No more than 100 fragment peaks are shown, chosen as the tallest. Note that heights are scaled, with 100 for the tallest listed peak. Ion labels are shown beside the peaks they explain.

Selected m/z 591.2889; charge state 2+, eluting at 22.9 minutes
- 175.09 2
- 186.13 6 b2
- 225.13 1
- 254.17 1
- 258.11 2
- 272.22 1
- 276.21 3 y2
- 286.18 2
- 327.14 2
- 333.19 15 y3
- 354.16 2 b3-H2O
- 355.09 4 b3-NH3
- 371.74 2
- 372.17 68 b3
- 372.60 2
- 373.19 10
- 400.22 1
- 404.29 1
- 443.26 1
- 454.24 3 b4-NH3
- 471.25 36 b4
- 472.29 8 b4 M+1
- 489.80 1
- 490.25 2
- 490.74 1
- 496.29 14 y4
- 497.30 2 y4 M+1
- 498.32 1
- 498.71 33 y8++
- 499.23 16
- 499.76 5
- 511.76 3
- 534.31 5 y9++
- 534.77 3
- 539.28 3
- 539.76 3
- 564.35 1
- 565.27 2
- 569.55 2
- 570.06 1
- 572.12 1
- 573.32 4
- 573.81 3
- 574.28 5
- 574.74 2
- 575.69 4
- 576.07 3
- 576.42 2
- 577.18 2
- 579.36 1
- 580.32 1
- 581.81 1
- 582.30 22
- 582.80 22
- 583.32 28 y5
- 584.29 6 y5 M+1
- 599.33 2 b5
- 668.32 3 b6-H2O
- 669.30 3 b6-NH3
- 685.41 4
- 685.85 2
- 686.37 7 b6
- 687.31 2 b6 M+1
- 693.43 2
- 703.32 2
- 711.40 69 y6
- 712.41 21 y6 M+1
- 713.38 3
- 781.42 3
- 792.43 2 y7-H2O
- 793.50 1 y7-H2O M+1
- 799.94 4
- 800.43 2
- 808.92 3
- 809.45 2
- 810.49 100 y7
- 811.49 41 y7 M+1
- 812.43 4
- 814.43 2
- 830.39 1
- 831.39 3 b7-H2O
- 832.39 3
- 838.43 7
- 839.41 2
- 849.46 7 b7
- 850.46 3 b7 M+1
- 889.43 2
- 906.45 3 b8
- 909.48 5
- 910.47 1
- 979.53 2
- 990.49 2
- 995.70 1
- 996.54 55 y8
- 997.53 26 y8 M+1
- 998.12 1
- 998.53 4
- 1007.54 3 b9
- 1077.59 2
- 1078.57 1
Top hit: NAWVQSYGTR, very high, 99%
Monoisotopic mass: 1180.5625 Da
Explained intensity: 73%
Bond coverage: 9 of 9
Protein: 5-methyltetrahydropteroyltriglutamate--homocysteine methyltransferase (metE, B7GRV8)
Protein positions: 516-525
Taxon: Bifidobacterium longum
Neutral mass: 1180.563 Da
Stretches of unproven order: none

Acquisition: Species in the dataset: Bifidobacterium longum subsp. infantis and Bifidobacterium longum subsp. infantis ATCC 15697 = JCM 1222 = DSM 20088. Experimental condition: strain: ATCC 15697 (UMA 272); material: cells; medium: modified MRS with L-cysteine 0.03% only; time: mid-exponential phase. Protease for the digest: trypsin. The spectra were recorded on Orbitrap Fusion. Expect fragment mass errors of up to 0.5 m/z.